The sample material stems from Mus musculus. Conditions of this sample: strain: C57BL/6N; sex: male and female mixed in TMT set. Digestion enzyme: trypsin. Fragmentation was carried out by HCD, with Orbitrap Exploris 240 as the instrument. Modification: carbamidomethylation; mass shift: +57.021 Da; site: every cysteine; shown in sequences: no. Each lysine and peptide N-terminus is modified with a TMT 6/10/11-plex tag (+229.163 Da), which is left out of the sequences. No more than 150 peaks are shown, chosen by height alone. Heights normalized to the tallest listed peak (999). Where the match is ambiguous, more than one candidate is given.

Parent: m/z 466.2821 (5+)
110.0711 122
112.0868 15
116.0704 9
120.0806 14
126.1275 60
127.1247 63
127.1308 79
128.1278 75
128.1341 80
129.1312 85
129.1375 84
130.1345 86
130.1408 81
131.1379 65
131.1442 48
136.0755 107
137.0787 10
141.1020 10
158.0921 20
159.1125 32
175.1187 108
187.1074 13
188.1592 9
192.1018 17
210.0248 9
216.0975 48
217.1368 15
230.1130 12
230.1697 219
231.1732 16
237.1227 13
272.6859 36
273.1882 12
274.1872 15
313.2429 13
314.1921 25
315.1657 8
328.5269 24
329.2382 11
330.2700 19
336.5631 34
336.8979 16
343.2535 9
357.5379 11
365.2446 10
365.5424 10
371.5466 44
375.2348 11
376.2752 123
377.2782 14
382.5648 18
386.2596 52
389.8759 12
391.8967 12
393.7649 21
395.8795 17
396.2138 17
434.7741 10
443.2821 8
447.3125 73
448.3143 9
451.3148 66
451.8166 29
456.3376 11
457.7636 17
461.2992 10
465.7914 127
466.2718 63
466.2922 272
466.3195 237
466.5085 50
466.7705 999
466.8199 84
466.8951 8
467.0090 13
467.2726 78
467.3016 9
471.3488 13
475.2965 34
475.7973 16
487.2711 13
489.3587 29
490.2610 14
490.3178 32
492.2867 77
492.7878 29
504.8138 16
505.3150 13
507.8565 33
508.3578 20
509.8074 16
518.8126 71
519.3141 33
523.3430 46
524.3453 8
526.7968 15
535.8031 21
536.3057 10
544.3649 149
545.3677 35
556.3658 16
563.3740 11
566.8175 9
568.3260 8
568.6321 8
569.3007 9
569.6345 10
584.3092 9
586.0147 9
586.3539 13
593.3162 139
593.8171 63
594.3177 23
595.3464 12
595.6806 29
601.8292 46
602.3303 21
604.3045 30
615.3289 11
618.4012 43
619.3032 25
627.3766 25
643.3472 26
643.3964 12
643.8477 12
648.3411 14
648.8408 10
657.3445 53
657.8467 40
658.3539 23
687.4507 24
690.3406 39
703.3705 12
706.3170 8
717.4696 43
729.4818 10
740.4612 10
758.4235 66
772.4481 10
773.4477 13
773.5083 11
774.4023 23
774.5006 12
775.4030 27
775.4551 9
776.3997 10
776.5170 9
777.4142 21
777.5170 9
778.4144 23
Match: HKGSDSDQLKPAK
Reliability: near certain, 99%
Other candidates: n/a
Molecular formula: C91[13C]16H179N23[15N]4O29
Theoretical neutral mass: 2326.3780 Da
Bonds covered: 9 of 12
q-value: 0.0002
Protein: Electron transfer flavoprotein-ubiquinone oxidoreductase, mitochondrial (Etfdh, Q921G7)
Neutral mass: 2326.374 Da
Residues whose order the peaks leave open: H1-S4
Fragment assignments:
110.0711: imm. H
126.1275: tag reporter
127.1247: tag reporter
127.1308: tag reporter
128.1278: tag reporter
128.1341: tag reporter
129.1312: tag reporter
129.1375: tag reporter
130.1345: tag reporter
130.1408: tag reporter
131.1379: tag reporter
131.1442: tag reporter
230.1697: intact tag
231.1732: intact tag M+1
272.6859: y3(2+)
273.1882: y3(2+) M+1
328.5269: b5(3+)
357.5379: b6(3+)
376.2752: y1
377.2782: y1 M+1
395.8795: b7(3+)
396.2138: b7(3+) M+1
434.7741: b4(2+)
447.3125: y2
448.3143: y2 M+1
451.3148: y4(2+)
451.8166: y4(2+) M+1
492.2867: b5(2+)
492.7878: b5(2+) M+1
507.8565: y5(2+)
508.3578: y5(2+) M+1
526.7968: b6-H2O(2+)
535.8031: b6(2+)
536.3057: b6(2+) M+1
544.3649: y3
545.3677: y3 M+1
563.3740: y6-NH3(2+)
584.3092: b7-H2O(2+)
593.3162: b7(2+)
593.8171: b7(2+) M+1
594.3177: b7(2+) M+2
595.3464: b10(3+)
648.3411: b8-H2O(2+)
648.8408: b8-H2O(2+) M+1
657.3445: b8(2+)
657.8467: b8(2+) M+1
658.3539: b8(2+) M+2